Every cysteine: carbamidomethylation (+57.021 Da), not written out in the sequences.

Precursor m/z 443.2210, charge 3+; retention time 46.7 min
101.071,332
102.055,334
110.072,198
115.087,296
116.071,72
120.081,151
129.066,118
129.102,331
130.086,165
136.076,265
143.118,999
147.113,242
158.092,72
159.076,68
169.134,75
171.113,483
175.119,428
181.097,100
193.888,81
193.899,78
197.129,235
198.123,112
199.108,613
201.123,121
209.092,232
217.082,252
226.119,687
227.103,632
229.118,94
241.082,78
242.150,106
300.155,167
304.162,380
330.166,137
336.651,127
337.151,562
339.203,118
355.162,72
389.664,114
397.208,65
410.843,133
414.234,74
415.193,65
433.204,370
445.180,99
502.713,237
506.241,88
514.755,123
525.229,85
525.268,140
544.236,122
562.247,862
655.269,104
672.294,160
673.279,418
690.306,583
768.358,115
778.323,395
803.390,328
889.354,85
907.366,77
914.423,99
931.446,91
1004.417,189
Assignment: AVEPQLQEEER
Chance of being right: 99%
PTMs: none; Elemental formula: C55H90N16O22; Theoretical neutral mass: 1326.6416 Da; Precursor error: -0.3 ppm; Matched intensity: 69%; Protein's organism: Homo sapiens; Measured neutral mass: 1326.641 Da
Peaks accounted for: Imm-Q 101.071, Imm-E 102.055, a2 143.118, y1-NH3 158.092, b2 171.113, y1 175.119, int. PQ-CO 198.123, int. EP-CO 199.108, int. VE-CO 201.123, int. EP-H2O 209.092, int. PQ 226.119, int. EP 227.103, int. VE 229.118, int. QL 242.150, b3 300.155, y2 304.162, y5-H2O²⁺ 336.651, int. EPQ-H2O 337.151, int. PQL 339.203, int. EPQ 355.162, b4 397.208, y3-H2O 415.193, y3 433.204, y8-NH3²⁺ 506.241, y8²⁺ 514.755, b5 525.268, y4-H2O 544.236, y4 562.247, y5-H2O 672.294, y5-NH3 673.279, y5 690.306, y6 803.390, y7-NH3 914.423, y7 931.446

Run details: Source organism: Homo sapiens. The digesting enzyme was trypsin. Fragment ions were generated by HCD.